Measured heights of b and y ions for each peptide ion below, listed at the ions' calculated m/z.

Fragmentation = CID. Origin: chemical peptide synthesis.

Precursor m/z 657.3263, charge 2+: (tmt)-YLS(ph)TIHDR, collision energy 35
290.146(150) "y2"
393.234(290) "b1"
427.205(849) "y3"
461.213(20) "y7^2"
506.318(330) "b2"
512.757(40) "b6^2"
540.289(290) "y4"
570.270(50) "b7^2"
641.337(999) "y5"
673.316(30) "b3"
774.364(10) "b4"
808.335(140) "y6"
887.448(260) "b5"
921.419(100) "y7"
1024.507(160) "b6"
1139.534(679) "b7"

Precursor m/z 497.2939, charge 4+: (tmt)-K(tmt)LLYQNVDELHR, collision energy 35
175.119(30) "y1"
277.656(20) "y4^2"
294.218(10) "b1^2"
312.178(70) "y2"
335.169(60) "y5^2"
350.760(20) "b2^2"
384.704(40) "y6^2"
407.302(280) "b3^2"
425.262(120) "y3"
441.725(20) "y7^2"
467.249(20) "y11^3"
488.833(250) "b4^2"
552.863(320) "b5^2"
554.305(140) "y4"
604.685(70) "b11^3"
609.884(999) "b6^2"
659.418(60) "b7^2"
669.331(450) "y5"
716.932(90) "b8^2"
768.400(30) "y6"
781.453(70) "b9^2"
837.995(30) "b10^2"
882.443(20) "y7"

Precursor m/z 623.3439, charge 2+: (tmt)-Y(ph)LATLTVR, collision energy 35
175.119(120) "y1"
274.187(340) "y2"
295.187(10) "y5^2"
330.706(50) "y6^2"
375.235(999) "y3"
387.248(20) "y7^2"
473.200(529) "b1"
488.319(909) "y4"
586.284(470) "b2"
589.367(460) "y5"
657.321(669) "b3"
660.404(490) "y6"
758.369(619) "b4"
773.488(599) "y7"
871.453(929) "b5"
972.500(190) "b6"
1071.569(779) "b7"